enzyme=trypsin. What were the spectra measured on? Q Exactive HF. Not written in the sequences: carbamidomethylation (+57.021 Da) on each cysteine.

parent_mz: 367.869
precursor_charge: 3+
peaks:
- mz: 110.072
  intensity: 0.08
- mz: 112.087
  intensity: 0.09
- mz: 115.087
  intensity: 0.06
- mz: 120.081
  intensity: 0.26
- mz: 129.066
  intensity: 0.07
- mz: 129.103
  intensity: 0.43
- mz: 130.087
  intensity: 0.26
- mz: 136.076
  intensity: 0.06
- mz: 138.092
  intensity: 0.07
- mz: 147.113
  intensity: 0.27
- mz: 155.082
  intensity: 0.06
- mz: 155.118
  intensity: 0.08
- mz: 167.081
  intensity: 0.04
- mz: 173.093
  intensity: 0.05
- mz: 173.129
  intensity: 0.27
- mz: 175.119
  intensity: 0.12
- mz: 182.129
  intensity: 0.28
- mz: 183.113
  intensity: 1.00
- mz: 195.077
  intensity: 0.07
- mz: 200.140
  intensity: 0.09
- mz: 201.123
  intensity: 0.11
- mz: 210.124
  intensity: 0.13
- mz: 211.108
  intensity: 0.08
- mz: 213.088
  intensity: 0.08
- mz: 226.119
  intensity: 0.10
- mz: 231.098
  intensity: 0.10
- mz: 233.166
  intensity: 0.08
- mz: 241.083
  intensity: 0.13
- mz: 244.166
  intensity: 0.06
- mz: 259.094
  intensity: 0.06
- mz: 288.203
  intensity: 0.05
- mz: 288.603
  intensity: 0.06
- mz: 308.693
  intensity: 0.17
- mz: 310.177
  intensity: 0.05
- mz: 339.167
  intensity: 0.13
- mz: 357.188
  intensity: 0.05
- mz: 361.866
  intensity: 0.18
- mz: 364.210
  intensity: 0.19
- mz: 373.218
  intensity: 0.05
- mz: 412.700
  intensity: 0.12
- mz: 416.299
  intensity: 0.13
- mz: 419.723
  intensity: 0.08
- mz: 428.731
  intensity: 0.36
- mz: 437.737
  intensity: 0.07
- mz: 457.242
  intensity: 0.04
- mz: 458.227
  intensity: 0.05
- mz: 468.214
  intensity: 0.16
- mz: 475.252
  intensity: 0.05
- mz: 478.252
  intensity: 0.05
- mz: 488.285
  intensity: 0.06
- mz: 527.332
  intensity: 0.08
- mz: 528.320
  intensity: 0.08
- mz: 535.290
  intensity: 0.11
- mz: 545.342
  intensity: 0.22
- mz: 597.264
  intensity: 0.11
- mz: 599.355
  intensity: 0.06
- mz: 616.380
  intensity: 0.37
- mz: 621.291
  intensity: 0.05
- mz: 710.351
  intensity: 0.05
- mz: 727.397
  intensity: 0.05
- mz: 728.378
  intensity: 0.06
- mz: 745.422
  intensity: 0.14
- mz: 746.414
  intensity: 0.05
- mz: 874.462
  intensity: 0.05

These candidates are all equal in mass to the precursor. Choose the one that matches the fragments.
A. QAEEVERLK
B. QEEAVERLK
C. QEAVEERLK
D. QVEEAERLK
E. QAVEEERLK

D = QVEEAERLK. Matched b and y ions: 4 for A, 4 for B, 4 for C, 10 for D and 4 for E.

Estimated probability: 0.99
Interpreted peaks:
- immonium R-NH3, 112.087
- y1-H2O, 129.103
- y1-NH3, 130.087
- y1, 147.113
- a2, 200.140
- b2-H2O, 210.124
- b2-NH3, 211.108
- internal EE-CO, 231.098
- internal EE-H2O, 241.083
- internal EE, 259.094
- y5++, 308.693
- b3-H2O, 339.167
- internal AER, 357.188
- p-H2O+++, 361.866
- y6-H2O++, 364.210
- y6++, 373.218
- b7-H2O++, 412.700
- y3, 416.299
- y7-H2O++, 428.731
- y7++, 437.737
- b4-H2O, 468.214
- b8++, 478.252
- y4-H2O, 527.332
- y4-NH3, 528.320
- y4, 545.342
- y5-NH3, 599.355
- y5, 616.380
- y6, 745.422
- y7, 874.462